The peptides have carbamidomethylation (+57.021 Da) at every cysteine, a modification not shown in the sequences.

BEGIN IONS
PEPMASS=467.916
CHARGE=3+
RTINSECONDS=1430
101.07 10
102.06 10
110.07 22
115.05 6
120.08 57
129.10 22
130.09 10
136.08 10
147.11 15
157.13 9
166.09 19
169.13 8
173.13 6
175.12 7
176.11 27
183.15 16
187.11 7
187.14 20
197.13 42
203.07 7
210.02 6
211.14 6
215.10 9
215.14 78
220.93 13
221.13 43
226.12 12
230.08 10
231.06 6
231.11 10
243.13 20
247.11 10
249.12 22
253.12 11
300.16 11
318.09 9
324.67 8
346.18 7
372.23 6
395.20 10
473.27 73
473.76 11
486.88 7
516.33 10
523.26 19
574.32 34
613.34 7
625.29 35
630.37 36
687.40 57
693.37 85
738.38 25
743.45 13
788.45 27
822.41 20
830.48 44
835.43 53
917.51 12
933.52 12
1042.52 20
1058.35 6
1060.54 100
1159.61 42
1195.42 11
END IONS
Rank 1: ELVDDSINNVRK (confidence 99%)
Chemical formula: C58H100N18O22
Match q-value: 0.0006
Identified fragments: y(1) +K at 147.11, y(4) +NVR at 516.33, y(5) +N at 630.37, y(6) +I at 743.45, y(6)²⁺ at 372.23, y(7) +S at 830.48, y(9) +DD at 1060.54, y(10) +V at 1159.61, b(2) +EL at 243.13, y(1)-H2O at 129.10, y(1)-NH3 at 130.09, y(5)-NH3 at 613.34, y(9)-H2O at 1042.52, a(1) at 102.06, a(2) at 215.14, int DDS at 318.09

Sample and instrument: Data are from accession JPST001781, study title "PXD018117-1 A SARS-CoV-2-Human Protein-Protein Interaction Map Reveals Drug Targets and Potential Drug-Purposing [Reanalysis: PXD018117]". Protein cleavage by trypsin. Instrument for these spectra: Q Exactive Plus.